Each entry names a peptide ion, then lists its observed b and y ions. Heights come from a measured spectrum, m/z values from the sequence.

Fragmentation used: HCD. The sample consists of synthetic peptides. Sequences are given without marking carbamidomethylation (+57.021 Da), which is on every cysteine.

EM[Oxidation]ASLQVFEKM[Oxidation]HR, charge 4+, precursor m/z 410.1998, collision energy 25
175.119   130 = y1
277.085   50 = b2
288.478   70 = y6+++
294.158   70 = y4++
312.178   60 = y2
321.501   50 = y7+++
348.122   50 = b3
358.679   120 = y5++
364.187   20 = y8+++
401.882   10 = y9+++
430.892   10 = y10+++
432.213   1000 = y6++
435.154   220 = b4
454.571   50 = y11+++
459.213   100 = y3
481.747   920 = y7++
545.777   190 = y8++
548.238   120 = b5
587.308   120 = y4
602.319   60 = y9++
645.835   60 = y10++
676.297   70 = b6
716.351   110 = y5
863.419   50 = y6

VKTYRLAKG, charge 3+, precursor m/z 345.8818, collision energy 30
204.134   370 = y2
228.171   70 = b2
275.171   80 = y3
354.214   170 = y6++
404.737   880 = y7++
468.785   610 = y8++
544.357   200 = y5
707.420   620 = y6
808.468   1000 = y7

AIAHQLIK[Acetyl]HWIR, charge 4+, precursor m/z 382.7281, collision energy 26
175.119   100 = y1
185.128   90 = b2
288.203   120 = y2
306.174   140 = y4++
391.227   130 = y5++
424.916   830 = y9+++
447.769   100 = y6++
448.595   1000 = y10+++
474.282   390 = y3
486.289   210 = y11+++
504.311   160 = y7++
568.340   220 = y8++
611.341   340 = y4
636.870   130 = y9++
672.388   70 = y10++
781.447   140 = y5
894.531   70 = y6
1007.615   30 = y7
1135.673   10 = y8

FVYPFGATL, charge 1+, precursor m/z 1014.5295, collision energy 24
247.144   10 = b2
410.207   30 = b3
507.260   20 = b4
605.329   1000 = y6
654.329   40 = b5
711.350   70 = b6
768.393   390 = y7
782.387   260 = b7
883.435   130 = b8

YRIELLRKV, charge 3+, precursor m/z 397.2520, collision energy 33
118.086   110 = y1
246.181   150 = y2
258.187   30 = y4++
281.653   60 = b4++
314.729   70 = y5++
320.172   710 = b2
402.282   330 = y3
433.256   350 = b3
435.792   20 = y7++
472.787   170 = b7++
513.843   230 = y8++
515.366   970 = y4
536.835   340 = b8++
562.298   1000 = b4
628.450   470 = y5
675.382   240 = b5
757.493   130 = y6
788.466   50 = b6
870.577   30 = y7

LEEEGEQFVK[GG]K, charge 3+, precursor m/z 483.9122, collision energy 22
147.113   130 = y1
243.134   710 = b2
244.663   60 = y3++
318.197   180 = y4++
372.177   130 = b3
382.227   150 = y5++
389.251   470 = y2
475.259   110 = y7++
488.319   820 = y3
501.219   170 = b4
539.780   130 = y8++
558.241   170 = b5
604.301   830 = y9++
635.388   1000 = y4
668.823   630 = y10++
687.283   340 = b6
763.446   170 = y5
815.342   370 = b7
892.489   20 = y6
949.510   90 = y7
962.410   100 = b8
1061.479   40 = b9
1078.553   20 = y8

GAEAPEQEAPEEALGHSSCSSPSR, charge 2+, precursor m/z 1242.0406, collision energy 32
129.066   140 = b2
175.119   70 = y1
258.108   340 = b3
329.146   190 = b4
359.204   190 = y3
426.198   100 = b5
446.236   140 = y4
533.268   80 = y5
555.241   400 = b6
683.299   110 = b7
693.298   130 = y6
780.331   260 = y7
800.855   150 = y15++
812.342   110 = b8
867.362   330 = y8
883.379   200 = b9
900.894   100 = y17++
1004.421   300 = y9
1061.443   490 = y10
1077.971   510 = y20++
1113.490   150 = y21++
1174.527   210 = y11
1245.564   260 = y12
1374.607   130 = y13
1503.649   70 = y14
1600.702   1000 = y15
1671.739   240 = y16
1800.782   130 = y17

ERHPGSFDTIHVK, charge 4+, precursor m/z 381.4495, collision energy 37
147.113   320 = y1
192.124   110 = y3++
212.109   70 = b3++
238.138   90 = y6+++
246.181   240 = y2
286.151   1000 = b2
289.146   190 = b5++
332.662   170 = b6++
335.178   20 = y9+++
383.240   350 = y3
423.210   620 = b3
463.709   170 = b8++
496.324   50 = y4
577.284   60 = b5
597.372   50 = y5
664.316   110 = b6
712.399   90 = y6
811.385   30 = b7
926.411   100 = b8

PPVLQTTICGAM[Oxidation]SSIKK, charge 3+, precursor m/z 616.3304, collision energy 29
147.113   359 = y1
195.113   51 = b2
275.208   179 = y2
294.181   128 = b3
355.199   103 = y6++
388.292   51 = y3
390.718   51 = y7++
407.265   103 = b4
419.229   128 = y8++
475.324   51 = y4
499.244   718 = y9++
535.324   231 = b5
555.786   231 = y10++
562.356   256 = y5
636.372   205 = b6
709.391   308 = y6
720.863   103 = y13++
737.419   897 = b7
777.405   231 = y14++
780.428   154 = y7
826.939   128 = y15++
837.450   820 = y8
850.503   539 = b8
850.939   51 = b16++
875.466   436 = y16++
997.481   1000 = y9
1010.534   51 = b9
1067.555   77 = b10
1110.565   154 = y10
1211.612   51 = y11